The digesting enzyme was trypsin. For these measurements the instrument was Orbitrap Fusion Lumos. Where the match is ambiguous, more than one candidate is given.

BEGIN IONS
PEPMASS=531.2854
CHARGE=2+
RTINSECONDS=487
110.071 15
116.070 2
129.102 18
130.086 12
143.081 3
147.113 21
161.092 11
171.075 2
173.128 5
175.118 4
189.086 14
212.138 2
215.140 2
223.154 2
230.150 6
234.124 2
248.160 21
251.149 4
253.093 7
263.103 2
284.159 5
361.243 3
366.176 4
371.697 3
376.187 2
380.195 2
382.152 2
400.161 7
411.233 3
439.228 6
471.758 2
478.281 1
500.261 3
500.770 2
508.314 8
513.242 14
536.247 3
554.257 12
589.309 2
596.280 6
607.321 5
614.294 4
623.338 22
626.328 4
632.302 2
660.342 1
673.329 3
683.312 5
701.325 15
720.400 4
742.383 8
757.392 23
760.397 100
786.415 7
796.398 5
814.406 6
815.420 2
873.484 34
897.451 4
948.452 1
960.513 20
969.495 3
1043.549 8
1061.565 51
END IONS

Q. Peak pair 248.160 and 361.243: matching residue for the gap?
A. A gap of 113.083 fits leucine or isoleucine (L/I), residue mass 113.084.

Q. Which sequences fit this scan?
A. TSIHDFLTK
P(correct): 99%
Next best: none close

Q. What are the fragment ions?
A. 760.397 [y(6)] | 1061.565 [p] | 873.484 [y(7)] | 623.338 [y(5)] | 248.160 [y(2)] | 147.113 [y(1)] | 960.513 [y(8)] | 129.102 [y(1)-H2O] | 701.325 [b(6)] | 110.071 [H immonium] | 189.086 [b(2)] | 513.242 [int IHDF] | 130.086 [y(1)-NH3] | 554.257 [b(5)] | 161.092 [a(2)] | 508.314 [y(4)] | 742.383 [y(6)-H2O] | 253.093 [int HD] | 786.415 [a(7)] | 400.161 [int HDF] | 814.406 [b(7)] | 439.228 [b(4)] | 230.150 [y(2)-H2O] | 683.312 [b(6)-H2O] | 284.159 [b(3)-H2O] | 796.398 [b(7)-H2O] | 897.451 [b(8)-H2O] | 366.176 [int IHD] | 251.149 [int IH] | 411.233 [a(4)] | 673.329 [a(6)] | 361.243 [y(3)] | 371.697 [y(6)-H2O++] | 536.247 [b(5)-H2O] | 471.758 [y(8)-H2O++] | 215.140 [int LT] | 263.103 [int DF] | 171.075 [b(2)-H2O] | 223.154 [int IH-CO] | 376.187 [int DFL]

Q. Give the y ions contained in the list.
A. y1, y2, y3, y4, y5, y6, y7 and y8.

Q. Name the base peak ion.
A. m/z 760.397: y(6), the last 6 residues (HDFLTK), charge 1+.

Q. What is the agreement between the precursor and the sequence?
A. The m/z calculates to 531.2849, so the error is +0.9 ppm.